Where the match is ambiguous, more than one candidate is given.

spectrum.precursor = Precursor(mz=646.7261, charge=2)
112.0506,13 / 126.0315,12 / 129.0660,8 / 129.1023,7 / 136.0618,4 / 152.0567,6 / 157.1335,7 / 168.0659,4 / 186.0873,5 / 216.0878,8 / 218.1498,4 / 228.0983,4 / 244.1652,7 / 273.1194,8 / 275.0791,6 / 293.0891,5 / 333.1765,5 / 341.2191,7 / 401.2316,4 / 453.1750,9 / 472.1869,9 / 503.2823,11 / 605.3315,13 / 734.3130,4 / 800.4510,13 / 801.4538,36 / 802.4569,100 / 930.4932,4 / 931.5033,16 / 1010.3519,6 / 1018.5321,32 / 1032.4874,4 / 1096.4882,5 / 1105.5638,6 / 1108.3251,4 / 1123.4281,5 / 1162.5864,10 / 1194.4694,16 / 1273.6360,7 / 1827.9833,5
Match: ALS[Phospho]DNDDGT[Phospho]PK (90%)
PTMs: phosphorylation on S3 and phosphorylation on T9 | Monoisotopic mass: 1291.4371 Da | Error: +0.5 ppm | Share of listed intensity explained: 8% | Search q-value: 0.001 | Source protein: RRM domain-containing protein (A0A913YCW1) | Residues: 555-565 | Taxon: Exaiptasia diaphana | Measured neutral mass: 1291.438 Da | Residues whose order the peaks leave open: A1-L2, S3-T9, P10-K11
Fragment assignments:
112.0506,13 [?] / 126.0315,12 [?] / 129.0660,8 [?] / 129.1023,7 [y(1)-H2O] / 136.0618,4 [?] / 152.0567,6 [?] / 157.1335,7 [a(2)] / 168.0659,4 [?] / 186.0873,5 [?] / 216.0878,8 [?] / 218.1498,4 [?] / 228.0983,4 [?] / 244.1652,7 [y(2)] / 273.1194,8 [?] / 275.0791,6 [?] / 293.0891,5 [?] / 333.1765,5 [?] / 341.2191,7 [?] / 401.2316,4 [?] / 453.1750,9 [?] / 472.1869,9 [?] / 503.2823,11 [?] / 605.3315,13 [?] / 734.3130,4 [?] / 800.4510,13 [?] / 801.4538,36 [?] / 802.4569,100 [?] / 930.4932,4 [?] / 931.5033,16 [?] / 1010.3519,6 [y(9)-H3PO4] / 1018.5321,32 [?] / 1032.4874,4 [?] / 1096.4882,5 [?] / 1105.5638,6 [?] / 1108.3251,4 [y(9)] / 1123.4281,5 [y(10)-H3PO4] / 1162.5864,10 [?] / 1194.4694,16 [?] / 1273.6360,7 [?] / 1827.9833,5 [?]

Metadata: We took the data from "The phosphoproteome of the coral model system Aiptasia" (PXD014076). The sample originates from Exaiptasia diaphana. The sample: material: whole anemones; extract: TiO2 phosphopeptide enrichment after high pH fractionation. Digested with trypsin. Fragments with a clear isotope pattern were recalculated as singly charged ions.